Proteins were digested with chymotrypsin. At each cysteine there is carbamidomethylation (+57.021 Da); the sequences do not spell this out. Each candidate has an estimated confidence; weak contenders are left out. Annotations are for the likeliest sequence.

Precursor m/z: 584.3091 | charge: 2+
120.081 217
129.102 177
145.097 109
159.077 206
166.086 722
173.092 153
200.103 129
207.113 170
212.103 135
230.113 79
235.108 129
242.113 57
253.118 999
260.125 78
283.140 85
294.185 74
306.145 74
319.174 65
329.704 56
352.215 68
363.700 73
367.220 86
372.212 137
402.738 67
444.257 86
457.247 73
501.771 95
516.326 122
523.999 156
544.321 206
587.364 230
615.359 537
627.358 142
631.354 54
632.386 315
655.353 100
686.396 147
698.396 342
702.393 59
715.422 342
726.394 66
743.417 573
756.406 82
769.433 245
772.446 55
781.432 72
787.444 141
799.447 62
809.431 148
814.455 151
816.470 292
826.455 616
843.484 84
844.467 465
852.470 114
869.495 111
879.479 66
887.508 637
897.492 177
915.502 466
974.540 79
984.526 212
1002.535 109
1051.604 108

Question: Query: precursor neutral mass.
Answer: M = (m/z − 1.00728) × 2 = 1166.604 Da.

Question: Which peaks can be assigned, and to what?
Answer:
120.081  Imm-F
145.097  int. TA-CO
159.077  int. SA
166.086  y1+
173.092  int. TA
200.103  int. AQ
212.103  int. QT-H2O
230.113  int. QT
235.108  y2-H2O+
242.113  int. TSA-H2O
253.118  y2+
260.125  int. TSA
306.145  y3-H2O+
363.700  b7-NH3++
372.212  b7++
501.771  b10++
516.326  a5+
544.321  b5+
587.364  a6+
615.359  b6+
715.422  a7+
726.394  b7-NH3+
743.417  b7+
816.470  a8+
826.455  b8-H2O+
844.467  b8+
887.508  a9+
897.492  b9-H2O+
915.502  b9+
974.540  a10+
984.526  b10-H2O+
1002.535  b10+

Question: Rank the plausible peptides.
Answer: RKTSAAQTASF 0.99

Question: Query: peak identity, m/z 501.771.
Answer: Assignment for m/z 501.771: b10++, i.e. the first 10 residues (RKTSAAQTAS), charge 2+.